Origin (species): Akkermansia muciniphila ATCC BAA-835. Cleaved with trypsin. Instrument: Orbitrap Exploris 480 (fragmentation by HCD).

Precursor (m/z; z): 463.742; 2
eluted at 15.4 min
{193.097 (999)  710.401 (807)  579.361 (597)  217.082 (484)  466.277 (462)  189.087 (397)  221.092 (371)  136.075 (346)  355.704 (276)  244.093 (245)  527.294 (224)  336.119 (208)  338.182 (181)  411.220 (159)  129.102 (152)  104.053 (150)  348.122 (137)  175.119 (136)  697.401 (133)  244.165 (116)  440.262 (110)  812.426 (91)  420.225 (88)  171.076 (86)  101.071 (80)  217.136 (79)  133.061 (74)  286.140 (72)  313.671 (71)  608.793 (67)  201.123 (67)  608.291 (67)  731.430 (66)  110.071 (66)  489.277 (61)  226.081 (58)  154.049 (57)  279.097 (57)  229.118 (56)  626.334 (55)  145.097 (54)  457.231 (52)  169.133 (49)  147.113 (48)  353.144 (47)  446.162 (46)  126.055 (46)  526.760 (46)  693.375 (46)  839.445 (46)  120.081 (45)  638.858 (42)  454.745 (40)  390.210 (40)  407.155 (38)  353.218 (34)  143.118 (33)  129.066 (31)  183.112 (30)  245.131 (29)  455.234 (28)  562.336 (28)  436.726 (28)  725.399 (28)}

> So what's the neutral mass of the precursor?
The value is 925.469 Da, the product of (m/z − 1.00728) and 2.

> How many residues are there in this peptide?
Length: 7 residues.

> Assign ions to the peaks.
175.119	y1
338.182	y2
466.277	y3
579.361	y4
710.401	y5
355.704	y5^2
839.445	y6
420.225	y6^2
217.082	b2
348.122	b3
562.336	y4-17
693.375	y5-17
411.220	y6-18^2
189.087	a2
217.136	ML-28 internal
245.131	ML internal
104.053	immonium M
136.075	immonium Y

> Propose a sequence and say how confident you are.
1) SEMLKYR (99%)

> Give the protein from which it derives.
DNA-directed RNA polymerase subunit alpha (rpoA, B2UL53), residues 304 to 310.

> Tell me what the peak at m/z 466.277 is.
The peak at m/z 466.277 is y3: the last 3 residues (KYR), charge 1+.

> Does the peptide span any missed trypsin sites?
1 missed: after K5.